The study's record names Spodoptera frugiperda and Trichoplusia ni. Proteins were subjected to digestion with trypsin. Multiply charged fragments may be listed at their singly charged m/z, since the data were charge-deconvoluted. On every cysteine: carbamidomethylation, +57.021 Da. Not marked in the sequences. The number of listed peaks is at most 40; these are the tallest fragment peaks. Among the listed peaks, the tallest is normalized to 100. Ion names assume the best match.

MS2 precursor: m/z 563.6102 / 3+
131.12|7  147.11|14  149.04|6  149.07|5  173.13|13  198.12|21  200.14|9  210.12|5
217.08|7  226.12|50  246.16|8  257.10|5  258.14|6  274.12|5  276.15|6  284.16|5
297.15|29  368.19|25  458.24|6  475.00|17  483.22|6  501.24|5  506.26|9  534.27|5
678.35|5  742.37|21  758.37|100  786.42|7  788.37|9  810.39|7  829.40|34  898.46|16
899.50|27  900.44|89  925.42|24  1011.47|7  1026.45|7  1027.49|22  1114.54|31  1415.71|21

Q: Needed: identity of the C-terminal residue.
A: That is lysine (K).

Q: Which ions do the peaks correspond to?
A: 147.11 [y1 +K]; 276.15 [y2 +E]; 742.37 [y6]; 898.46 [y8 +GV]; 1114.54 [y10 +SE]; 1415.71 [y13 +STL]; 788.37 [y14^2 +C]; 274.12 [b2 +IC]; 258.14 [y2-H2O]

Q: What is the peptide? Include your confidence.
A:
  ICSTLSEGVHESIEK (99%)

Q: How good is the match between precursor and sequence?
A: The calculated value is m/z 563.6102, and the resulting error is 0.0 ppm.

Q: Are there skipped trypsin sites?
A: Zero.

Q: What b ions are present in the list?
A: b2.

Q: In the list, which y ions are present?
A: y1, y2, y6, y8, y10, y13 and y14.